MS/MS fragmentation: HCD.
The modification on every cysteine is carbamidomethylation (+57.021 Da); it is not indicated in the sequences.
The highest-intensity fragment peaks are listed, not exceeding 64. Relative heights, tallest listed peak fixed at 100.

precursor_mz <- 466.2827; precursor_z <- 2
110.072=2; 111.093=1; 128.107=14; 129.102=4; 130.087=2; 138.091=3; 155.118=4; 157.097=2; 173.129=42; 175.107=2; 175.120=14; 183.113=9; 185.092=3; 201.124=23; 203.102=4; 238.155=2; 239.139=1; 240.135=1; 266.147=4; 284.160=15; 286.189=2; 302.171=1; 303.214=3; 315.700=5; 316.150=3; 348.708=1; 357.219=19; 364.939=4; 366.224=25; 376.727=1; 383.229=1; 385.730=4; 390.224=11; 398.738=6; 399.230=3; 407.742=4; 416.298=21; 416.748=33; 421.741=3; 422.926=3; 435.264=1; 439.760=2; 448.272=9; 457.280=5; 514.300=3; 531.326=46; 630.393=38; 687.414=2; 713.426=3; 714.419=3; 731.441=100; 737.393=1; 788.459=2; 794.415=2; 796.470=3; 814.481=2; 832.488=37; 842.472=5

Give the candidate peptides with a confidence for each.
* VTTVDLKR: almost certain, 99%

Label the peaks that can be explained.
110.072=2 ?; 111.093=1 ?; 128.107=14 ?; 129.102=4 ?; 130.087=2 ?; 138.091=3 ?; 155.118=4 ?; 157.097=2 ?; 173.129=42 a2; 175.107=2 int TT-28; 175.120=14 y1; 183.113=9 b2-18; 185.092=3 int TT-18; 201.124=23 b2; 203.102=4 int TT; 238.155=2 ?; 239.139=1 ?; 240.135=1 ?; 266.147=4 ?; 284.160=15 b3-18; 286.189=2 y2-17; 302.171=1 b3; 303.214=3 y2; 315.700=5 y5^2; 316.150=3 int TVD; 348.708=1 ?; 357.219=19 y6-18^2; 364.939=4 ?; 366.224=25 y6^2; 376.727=1 ?; 383.229=1 b4-18; 385.730=4 ?; 390.224=11 ?; 398.738=6 ?; 399.230=3 ?; 407.742=4 y7-18^2; 416.298=21 y3; 416.748=33 y7^2; 421.741=3 ?; 422.926=3 ?; 435.264=1 ?; 439.760=2 ?; 448.272=9 ?; 457.280=5 parent-18^2; 514.300=3 y4-17; 531.326=46 y4; 630.393=38 y5; 687.414=2 ?; 713.426=3 y6-18; 714.419=3 y6-17; 731.441=100 y6; 737.393=1 ?; 788.459=2 ?; 794.415=2 ?; 796.470=3 ?; 814.481=2 y7-18; 832.488=37 y7; 842.472=5 ?

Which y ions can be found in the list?
y1, y2, y3, y4, y5, y6 and y7.

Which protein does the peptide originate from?
Chloride intracellular channel protein 4 (CLIC4, Q9Y696), residues 54 to 61; number of other genes with the same peptide: 2.